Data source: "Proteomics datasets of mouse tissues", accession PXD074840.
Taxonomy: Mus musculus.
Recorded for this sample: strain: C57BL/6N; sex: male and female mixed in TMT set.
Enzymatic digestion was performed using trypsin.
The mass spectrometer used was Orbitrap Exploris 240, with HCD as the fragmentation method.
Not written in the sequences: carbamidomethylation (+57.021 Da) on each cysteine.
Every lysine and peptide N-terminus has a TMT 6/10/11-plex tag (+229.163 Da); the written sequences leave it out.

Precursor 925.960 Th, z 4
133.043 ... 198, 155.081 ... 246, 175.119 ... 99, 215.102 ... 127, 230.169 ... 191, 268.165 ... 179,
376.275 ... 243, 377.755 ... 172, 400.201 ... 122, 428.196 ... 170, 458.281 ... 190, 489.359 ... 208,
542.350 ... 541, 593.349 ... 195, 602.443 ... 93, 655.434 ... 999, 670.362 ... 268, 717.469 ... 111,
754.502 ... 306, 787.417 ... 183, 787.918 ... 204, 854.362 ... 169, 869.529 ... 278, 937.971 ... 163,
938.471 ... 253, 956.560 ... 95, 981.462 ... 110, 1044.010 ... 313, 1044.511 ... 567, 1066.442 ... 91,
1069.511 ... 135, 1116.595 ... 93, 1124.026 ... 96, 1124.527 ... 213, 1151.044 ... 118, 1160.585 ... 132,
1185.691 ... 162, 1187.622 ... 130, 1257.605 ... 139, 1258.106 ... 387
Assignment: ALGALVDSCAPGLCPDWDSWDASKPVNNAR
Est. probability: 90%
Modified residues: only the fixed ones; Chemical formula: C155[13C]8H252N42[15N]2O50S2; Calculated mass: 3699.8179 Da; Matched intensity: 78%; Protein match: Filamin-A (Flna, Q8BTM8); Observed mass: 3699.811 Da
Fragment ions: 133.043 [imm(C(cam))] | 155.081 [int(PG)] | 175.119 [y1] | 215.102 [int(VD)] | 230.169 [intact tag] | 268.165 [int(PGL)] | 428.196 [int(PGLC)] | 542.350 [b4] | 593.349 [y9++] | 655.434 [b5] | 670.362 [y6] | 754.502 [b6] | 787.417 [y12++] | 787.918 [y12++ 13C] | 869.529 [b7] | 937.971 [y14++] | 938.471 [y14++ 13C] | 956.560 [b8] | 1044.010 [y16++] | 1044.511 [y16++ 13C] | 1116.595 [b9] | 1124.026 [y17++] | 1124.527 [y17++ 13C] | 1185.691 [y9] | 1187.622 [b10] | 1257.605 [y20++] | 1258.106 [y20++ 13C]